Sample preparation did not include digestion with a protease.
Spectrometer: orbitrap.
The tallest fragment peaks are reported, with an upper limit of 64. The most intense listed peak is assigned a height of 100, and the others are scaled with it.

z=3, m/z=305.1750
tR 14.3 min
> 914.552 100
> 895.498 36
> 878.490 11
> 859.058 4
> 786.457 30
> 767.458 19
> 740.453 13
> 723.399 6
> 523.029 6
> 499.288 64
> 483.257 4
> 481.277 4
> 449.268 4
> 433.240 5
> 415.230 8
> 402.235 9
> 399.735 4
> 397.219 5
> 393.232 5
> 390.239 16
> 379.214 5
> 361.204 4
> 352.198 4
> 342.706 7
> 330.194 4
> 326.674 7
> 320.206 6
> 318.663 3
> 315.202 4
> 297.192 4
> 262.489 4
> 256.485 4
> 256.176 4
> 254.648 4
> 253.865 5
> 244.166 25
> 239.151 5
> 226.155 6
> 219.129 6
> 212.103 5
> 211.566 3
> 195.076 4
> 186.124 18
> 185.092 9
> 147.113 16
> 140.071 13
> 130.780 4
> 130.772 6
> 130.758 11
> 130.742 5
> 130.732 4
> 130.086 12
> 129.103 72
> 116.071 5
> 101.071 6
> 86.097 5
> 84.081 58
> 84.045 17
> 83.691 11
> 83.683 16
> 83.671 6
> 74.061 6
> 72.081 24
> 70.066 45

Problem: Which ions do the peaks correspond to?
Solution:
y1	147.11
y1++	74.06
y2	244.17
y3	315.20
y4	402.24
y5	499.29
y7++	342.71
y8++	393.23
y8+++	262.49
b4	415.23
y1-H2O	129.10
y1-NH3	130.09
y2-H2O	226.16
y3-H2O	297.19
y5-H2O	481.28
b2-H2O	212.10
b4-H2O	397.22
b7-H2O++	326.67
a1	101.07
imm P	70.07
imm Q-NH3	84.05
imm K-NH3	84.08

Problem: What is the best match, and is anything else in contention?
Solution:
1) QTGKPSAPK - 99%